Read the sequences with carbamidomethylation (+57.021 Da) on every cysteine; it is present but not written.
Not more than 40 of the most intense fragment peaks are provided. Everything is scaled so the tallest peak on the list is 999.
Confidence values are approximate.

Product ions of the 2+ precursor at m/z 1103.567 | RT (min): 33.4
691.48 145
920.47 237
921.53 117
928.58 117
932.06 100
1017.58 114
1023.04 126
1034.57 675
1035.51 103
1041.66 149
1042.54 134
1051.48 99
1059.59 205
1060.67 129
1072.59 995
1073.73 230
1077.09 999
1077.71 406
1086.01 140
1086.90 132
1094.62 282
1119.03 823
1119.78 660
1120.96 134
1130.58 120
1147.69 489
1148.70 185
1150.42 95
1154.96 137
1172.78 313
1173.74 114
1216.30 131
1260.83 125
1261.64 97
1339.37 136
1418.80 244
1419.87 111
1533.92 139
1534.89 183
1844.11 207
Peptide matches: {"MIVTDLDGTLLNTQNTISEK": "90%"}
Molecular formula: C93H160N24O35S; Theoretical neutral mass: 2205.1199 Da; Bonds covered: 9 of 19; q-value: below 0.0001; Order not shown by the fragments: M1-V3, T4-L6, G8-T9, T13-Q14, N15-I17, S18-K20
Identified fragments: 691.48 -> y(6) | 920.47 -> y(8) | 921.53 -> y(8) 13C | 928.58 -> b(9)-H2O | 932.06 -> y(17)++ | 1017.58 -> y(9)-NH3 | 1034.57 -> y(9) | 1035.51 -> y(9) 13C | 1041.66 -> b(10)-H2O | 1059.59 -> b(10) | 1060.67 -> b(10) 13C | 1094.62 -> p-H2O++ | 1130.58 -> y(10)-NH3 | 1147.69 -> y(10) | 1148.70 -> y(10) 13C | 1172.78 -> b(11) | 1173.74 -> b(11) 13C | 1260.83 -> y(11) | 1261.64 -> y(11) 13C | 1418.80 -> y(13) | 1419.87 -> y(13) 13C | 1533.92 -> y(14) | 1844.11 -> b(17)

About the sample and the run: The sample was prepared from Eubacterium limosum. Recorded for this sample: strain: ATCC 8486; material: cells; medium: defined medium with 50 mM proline betaine; treatment: growth substrate proline betaine. Protease used: trypsin. MS instrument: Orbitrap Fusion. Fragment tolerance: 0.5 m/z.